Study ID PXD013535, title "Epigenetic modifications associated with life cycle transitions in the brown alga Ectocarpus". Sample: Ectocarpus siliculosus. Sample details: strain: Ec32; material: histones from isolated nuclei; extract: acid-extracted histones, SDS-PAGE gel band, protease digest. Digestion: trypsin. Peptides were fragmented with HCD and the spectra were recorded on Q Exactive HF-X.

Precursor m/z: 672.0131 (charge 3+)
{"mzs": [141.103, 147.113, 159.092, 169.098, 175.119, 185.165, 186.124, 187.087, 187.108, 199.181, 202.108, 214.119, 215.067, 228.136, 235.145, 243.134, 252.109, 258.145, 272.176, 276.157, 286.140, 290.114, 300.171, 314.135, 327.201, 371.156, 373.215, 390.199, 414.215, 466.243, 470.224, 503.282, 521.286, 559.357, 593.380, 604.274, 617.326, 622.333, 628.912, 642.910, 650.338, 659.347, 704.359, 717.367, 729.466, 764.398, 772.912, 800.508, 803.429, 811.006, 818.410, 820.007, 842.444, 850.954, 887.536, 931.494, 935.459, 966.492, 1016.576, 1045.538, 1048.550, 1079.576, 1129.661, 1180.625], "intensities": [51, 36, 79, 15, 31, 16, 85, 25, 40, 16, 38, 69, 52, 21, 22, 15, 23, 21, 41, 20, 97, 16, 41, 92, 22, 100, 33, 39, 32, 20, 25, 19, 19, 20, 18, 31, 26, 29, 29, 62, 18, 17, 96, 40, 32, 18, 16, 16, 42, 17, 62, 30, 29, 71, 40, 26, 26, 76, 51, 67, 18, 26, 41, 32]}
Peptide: [Acetyl]-GDVGVINHTIYVSNLNEK
ID confidence: 99%
PTMs: acetylation on the N-terminus
Elemental formula: C88H140N24O30
Calculated mass: 2013.0167 Da
Precursor error: +0.4 ppm
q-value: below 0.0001
Protein: RNA binding / nucleic acid binding (Esi_0180_0039, D7FNU9)
Protein positions: 2-19
Precursor neutral mass: 2013.017 Da
Residues whose order the peaks leave open: G1-D2, I6-N7
Peak assignments:
- y1, 147.113
- y2, 276.157
- y3, 390.199
- y4, 503.282
- y5, 617.326
- y6, 704.359
- y7, 803.429
- y8, 966.492
- y9, 1079.576
- y10, 1180.625
- y11++, 659.347
- y13++, 772.912
- y15++, 850.954
- b2, 215.067
- b3, 314.135
- b4, 371.156
- b5, 470.224
- b9, 935.459
- b10, 1048.550
- y2-H2O, 258.145
- y3-NH3++, 187.087
- y11-H2O++, 650.338
- y13-NH3++, 764.398
- y15-NH3++, 842.444
- a3, 286.140
- int VS-H2O, 169.098
- int VS, 187.108
- int IN, 228.136
- int NH, 252.109
- int VIN, 327.201
- int INHT, 466.243